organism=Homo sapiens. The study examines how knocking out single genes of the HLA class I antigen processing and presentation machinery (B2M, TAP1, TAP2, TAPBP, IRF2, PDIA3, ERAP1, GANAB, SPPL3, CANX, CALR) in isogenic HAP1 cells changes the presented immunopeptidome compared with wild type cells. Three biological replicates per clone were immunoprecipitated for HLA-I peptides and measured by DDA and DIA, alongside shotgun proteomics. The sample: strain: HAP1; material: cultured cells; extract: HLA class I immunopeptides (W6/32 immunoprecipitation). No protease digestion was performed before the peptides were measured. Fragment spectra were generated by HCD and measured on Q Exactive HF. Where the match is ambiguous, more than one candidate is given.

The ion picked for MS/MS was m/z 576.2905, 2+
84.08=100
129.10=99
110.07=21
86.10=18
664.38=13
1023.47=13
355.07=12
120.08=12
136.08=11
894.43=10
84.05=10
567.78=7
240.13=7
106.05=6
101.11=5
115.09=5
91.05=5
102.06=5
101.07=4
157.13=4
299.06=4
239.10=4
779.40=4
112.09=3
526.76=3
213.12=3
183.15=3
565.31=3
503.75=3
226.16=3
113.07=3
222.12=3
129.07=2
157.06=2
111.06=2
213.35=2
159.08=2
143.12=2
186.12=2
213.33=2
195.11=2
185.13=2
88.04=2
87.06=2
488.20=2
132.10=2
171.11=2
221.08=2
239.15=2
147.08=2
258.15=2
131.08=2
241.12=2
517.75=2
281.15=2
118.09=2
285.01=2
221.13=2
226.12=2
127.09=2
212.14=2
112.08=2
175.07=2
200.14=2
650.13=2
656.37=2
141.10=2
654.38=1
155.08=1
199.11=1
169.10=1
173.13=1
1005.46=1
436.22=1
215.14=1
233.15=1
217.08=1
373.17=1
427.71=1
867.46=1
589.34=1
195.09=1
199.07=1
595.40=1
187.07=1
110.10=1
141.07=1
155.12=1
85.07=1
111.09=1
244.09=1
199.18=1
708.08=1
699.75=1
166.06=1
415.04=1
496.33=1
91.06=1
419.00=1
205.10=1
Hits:
#1 KEDDVRQYV (0.99)
Chemical formula: C49H78N14O18
Calculated mass: 1150.5619 Da
Share of listed intensity explained: 42%
Bond coverage: 7 of 8
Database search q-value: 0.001
Protein: Small ribosomal subunit protein eS6 (RPS6, P62753)
Location: 149-157
Protein's organism: Homo sapiens
Precursor neutral mass: 1150.566 Da
Annotation:
84.05 → imm(E-H2O)
84.08 → imm(K-NH3)
88.04 → imm(D)
101.07 → imm(Q)
101.11 → a1
102.06 → imm(E)
112.09 → imm(R-NH3)
118.09 → y1
136.08 → imm(Y)
240.13 → b2-H2O
241.12 → b2-NH3
258.15 → b2
281.15 → y2
373.17 → b3
427.71 → b7-NH3^2
436.22 → b7^2
488.20 → b4
517.75 → b8^2
565.31 → y4
567.78 → precursor-NH3^2
664.38 → y5
779.40 → y6
894.43 → y7
1005.46 → y8-H2O
1023.47 → y8